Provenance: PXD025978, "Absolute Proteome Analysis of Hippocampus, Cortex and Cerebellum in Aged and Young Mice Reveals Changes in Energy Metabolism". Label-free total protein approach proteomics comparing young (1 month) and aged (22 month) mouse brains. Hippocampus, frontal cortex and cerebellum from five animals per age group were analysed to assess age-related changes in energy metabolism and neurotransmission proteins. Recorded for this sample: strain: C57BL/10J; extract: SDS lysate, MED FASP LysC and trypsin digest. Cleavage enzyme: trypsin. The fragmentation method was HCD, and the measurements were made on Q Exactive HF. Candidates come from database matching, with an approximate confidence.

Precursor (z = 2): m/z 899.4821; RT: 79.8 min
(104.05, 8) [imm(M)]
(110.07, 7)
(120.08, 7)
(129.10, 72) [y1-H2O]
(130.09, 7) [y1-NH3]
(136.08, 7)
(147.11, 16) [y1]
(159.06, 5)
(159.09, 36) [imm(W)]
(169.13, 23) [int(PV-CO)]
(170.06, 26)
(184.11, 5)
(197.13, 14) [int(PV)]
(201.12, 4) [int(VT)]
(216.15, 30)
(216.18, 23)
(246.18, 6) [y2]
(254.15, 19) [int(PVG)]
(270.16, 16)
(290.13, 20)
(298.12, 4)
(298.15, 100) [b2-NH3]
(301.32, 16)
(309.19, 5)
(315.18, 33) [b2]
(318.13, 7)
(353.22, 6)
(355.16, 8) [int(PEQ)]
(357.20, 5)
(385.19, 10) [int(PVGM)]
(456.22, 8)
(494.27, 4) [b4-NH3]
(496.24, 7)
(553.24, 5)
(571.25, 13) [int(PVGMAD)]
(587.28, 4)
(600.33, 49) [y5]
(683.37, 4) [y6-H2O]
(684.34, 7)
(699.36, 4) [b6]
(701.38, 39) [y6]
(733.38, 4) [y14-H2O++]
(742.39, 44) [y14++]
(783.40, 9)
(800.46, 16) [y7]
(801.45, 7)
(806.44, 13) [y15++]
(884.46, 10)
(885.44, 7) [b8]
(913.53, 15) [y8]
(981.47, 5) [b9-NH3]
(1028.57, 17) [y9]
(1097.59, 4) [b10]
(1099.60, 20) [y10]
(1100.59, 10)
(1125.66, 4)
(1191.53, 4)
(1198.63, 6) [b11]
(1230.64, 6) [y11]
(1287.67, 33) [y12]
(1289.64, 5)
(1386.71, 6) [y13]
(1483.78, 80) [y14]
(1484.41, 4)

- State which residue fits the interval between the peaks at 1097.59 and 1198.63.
  Taking the difference yields 101.04, in agreement with threonine (T), residue mass 101.05.

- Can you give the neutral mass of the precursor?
  It is 1796.950 Da, since (m/z − 1.00728) × 2 gives that value.

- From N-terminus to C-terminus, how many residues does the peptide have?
  Residues: 16.

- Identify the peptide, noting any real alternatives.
  1) WKPVGMADLVTPEQVK (0.99)

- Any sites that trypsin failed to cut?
  No site was missed.

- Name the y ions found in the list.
  y1, y2, y5, y6, y7, y8, y9, y10, y11, y12, y13, y14 and y15.

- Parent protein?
  Auxilin (Dnajc6, Q80TZ3), residues 876 to 891.